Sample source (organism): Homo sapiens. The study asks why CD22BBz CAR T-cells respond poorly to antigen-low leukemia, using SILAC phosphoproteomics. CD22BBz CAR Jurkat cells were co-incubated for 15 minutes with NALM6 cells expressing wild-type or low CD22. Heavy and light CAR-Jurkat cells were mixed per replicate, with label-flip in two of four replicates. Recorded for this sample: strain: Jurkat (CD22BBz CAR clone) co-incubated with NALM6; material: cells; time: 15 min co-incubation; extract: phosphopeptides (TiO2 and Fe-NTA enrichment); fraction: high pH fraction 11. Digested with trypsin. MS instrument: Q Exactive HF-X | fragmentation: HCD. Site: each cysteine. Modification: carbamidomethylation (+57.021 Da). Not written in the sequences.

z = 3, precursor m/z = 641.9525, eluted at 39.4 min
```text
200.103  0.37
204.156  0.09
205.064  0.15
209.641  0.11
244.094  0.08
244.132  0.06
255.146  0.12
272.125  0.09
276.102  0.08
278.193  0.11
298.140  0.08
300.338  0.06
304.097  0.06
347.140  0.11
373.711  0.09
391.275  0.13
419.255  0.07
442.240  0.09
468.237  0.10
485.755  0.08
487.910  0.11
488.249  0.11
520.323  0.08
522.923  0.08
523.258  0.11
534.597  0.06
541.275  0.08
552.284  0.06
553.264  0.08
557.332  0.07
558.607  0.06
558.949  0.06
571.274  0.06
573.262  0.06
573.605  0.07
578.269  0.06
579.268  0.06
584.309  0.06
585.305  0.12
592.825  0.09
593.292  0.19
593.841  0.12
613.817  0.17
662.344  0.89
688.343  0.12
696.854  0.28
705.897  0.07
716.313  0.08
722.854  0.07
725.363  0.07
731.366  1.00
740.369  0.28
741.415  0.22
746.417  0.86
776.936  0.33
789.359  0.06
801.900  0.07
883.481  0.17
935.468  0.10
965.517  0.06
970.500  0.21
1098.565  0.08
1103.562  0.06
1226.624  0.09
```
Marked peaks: y2 = 278.19 | y3 = 391.28 | y4 = 520.32 | y6 = 746.42 | y6 2+ = 373.71 | y7 = 883.48 | y7 2+ = 442.24 | y8 = 970.50 | y8 2+ = 485.76 | y9 = 1098.57 | y10 2+ = 585.31 | y11 = 1226.62 | y11 2+ = 613.82 | y12 2+ = 662.34 | y14 2+ = 789.36 | b3 = 200.10 | b4 = 347.14 | y9-NH3 2+ = 541.28 | y13-H3PO4 2+ = 696.85 | y14-H3PO4 2+ = 740.37 | int(GM[Oxidation]) = 205.06 | int(AGM[Oxidation]) = 276.10 | int(PGAQSH) = 578.27
Candidate: AAGM[Oxidation]SS[Phospho]PGAQSHPEELPR[Label:13C(6)], 0.98
Modified residues: oxidation on M4, phosphorylation on S6 and a heavy SILAC label on R18
Elemental formula: C69[13C]6H121N24O31PS
Precursor mass error: +3.5 ppm
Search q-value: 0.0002
Source protein: Unconventional myosin-IXb (MYO9B, Q13459)
Location: 712-729
Organism: Homo sapiens
Observed mass: 1922.836 Da